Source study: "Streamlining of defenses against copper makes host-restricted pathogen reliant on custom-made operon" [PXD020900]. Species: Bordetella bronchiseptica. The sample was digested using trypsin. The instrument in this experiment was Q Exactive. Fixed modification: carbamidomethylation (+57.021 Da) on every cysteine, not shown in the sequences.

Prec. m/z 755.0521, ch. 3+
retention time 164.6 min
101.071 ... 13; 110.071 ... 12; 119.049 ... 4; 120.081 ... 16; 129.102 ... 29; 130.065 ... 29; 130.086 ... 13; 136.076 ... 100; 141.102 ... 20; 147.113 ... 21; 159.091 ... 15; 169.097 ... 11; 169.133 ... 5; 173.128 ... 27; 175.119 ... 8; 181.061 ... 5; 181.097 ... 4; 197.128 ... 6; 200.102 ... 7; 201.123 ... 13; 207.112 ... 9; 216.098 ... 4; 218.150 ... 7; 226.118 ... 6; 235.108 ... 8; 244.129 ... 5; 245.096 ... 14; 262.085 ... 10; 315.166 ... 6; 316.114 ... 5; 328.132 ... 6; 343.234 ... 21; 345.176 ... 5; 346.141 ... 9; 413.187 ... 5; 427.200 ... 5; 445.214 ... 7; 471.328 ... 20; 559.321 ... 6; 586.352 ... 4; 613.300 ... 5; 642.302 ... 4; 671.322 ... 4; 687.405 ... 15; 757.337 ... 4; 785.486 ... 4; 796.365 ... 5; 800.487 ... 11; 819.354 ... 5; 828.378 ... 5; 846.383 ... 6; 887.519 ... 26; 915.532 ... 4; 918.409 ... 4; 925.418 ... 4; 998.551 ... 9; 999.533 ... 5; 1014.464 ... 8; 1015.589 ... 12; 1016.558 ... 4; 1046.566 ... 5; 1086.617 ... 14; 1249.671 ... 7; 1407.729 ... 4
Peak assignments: 136.08 (Imm-Y) | 129.10 (y1-H2O) | 173.13 (int. TV-CO) | 887.52 (y8) | 343.23 (y3) | 147.11 (y1) | 141.10 (a2) | 471.33 (y4) | 687.41 (y6) | 159.09 (Imm-W) | 245.10 (int. PM(ox)) | 1086.62 (y10) | 101.07 (Imm-Q) | 130.09 (y1-NH3) | 201.12 (int. TV) | 1015.59 (y9) | 800.49 (y7) | 169.10 (b2) | 998.55 (y9-NH3) | 207.11 (int. AY-CO) | 346.14 (int. PM(ox)T) | 235.11 (int. AY) | 1014.46 (b10) | 200.10 (int. AQ) | 1249.67 (y11) | 445.21 (int. PM(ox)TV) | 328.13 (int. PM(ox)T-H2O) | 197.13 (int. PV) | 345.18 (int. TDK) | 613.30 (b6) | 169.13 (int. PV-CO) | 244.13 (int. DK) | 413.19 (b4) | 216.10 (int. QS) | 1407.73 (y13) | 586.35 (y5) | 925.42 (b9-H2O)
Candidates, best first: {"PAPM(ox)TVGWSAYAQSLTDKPVK": 0.99}
PTMs: oxidation on M4
Chemical formula: C102H159N25O31S
Mass error: -0.4 ppm
Share of listed intensity explained: 74%
Backbone bonds with an ion: 14 of 20
Taxon: Bordetella bronchiseptica
Observed mass: 2262.134 Da
Residues the ladder does not order: P1-A2, P3-M4, T5-V6, G7-W8, S9-A10, P19-V20